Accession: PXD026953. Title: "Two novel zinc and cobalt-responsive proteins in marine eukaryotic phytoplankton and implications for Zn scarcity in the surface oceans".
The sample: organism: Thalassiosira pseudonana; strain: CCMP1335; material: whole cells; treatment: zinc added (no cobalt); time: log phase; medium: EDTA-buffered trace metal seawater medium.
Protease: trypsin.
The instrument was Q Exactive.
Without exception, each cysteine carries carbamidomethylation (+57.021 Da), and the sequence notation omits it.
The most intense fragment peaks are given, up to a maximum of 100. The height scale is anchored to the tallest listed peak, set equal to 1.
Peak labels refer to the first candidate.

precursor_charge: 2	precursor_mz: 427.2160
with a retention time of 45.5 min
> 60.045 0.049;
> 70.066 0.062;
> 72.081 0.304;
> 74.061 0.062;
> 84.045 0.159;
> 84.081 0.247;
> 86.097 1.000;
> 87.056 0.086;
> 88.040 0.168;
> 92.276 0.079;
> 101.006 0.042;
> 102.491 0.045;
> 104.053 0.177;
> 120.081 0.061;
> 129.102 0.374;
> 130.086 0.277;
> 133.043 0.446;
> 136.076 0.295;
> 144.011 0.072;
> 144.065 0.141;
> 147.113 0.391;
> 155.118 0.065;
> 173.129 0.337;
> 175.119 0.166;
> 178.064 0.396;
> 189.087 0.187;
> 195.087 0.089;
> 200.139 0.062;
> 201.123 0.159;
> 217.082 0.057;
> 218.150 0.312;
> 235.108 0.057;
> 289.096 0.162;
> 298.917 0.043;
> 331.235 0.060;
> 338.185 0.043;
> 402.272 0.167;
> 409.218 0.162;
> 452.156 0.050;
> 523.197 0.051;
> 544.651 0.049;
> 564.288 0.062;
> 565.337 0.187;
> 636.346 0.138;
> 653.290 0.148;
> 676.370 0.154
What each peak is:
mz,ion
147.113,y1
218.150,y2
331.235,y3
402.272,y4
565.337,y5
289.096,b2
452.156,b3
523.197,b4
129.102,y1-18
130.086,y1-17
200.139,y2-18
201.123,y2-17
676.370,y6-17
133.043,a1
235.108,internal-YA
84.045,immonium Q-17
84.081,immonium K-17
86.097,immonium L/I
136.076,immonium Y
Potential peptides:
- CQYALAK, confident
Modifications: only the fixed ones
Molecular formula: C37H60N10O11S
Error: +1.3 ppm
From protein: RS9, ribosomal protein 9 (RS9, B8C1H2)
Neutral mass: 852.417 Da
Stretches of unproven order: C1-Q2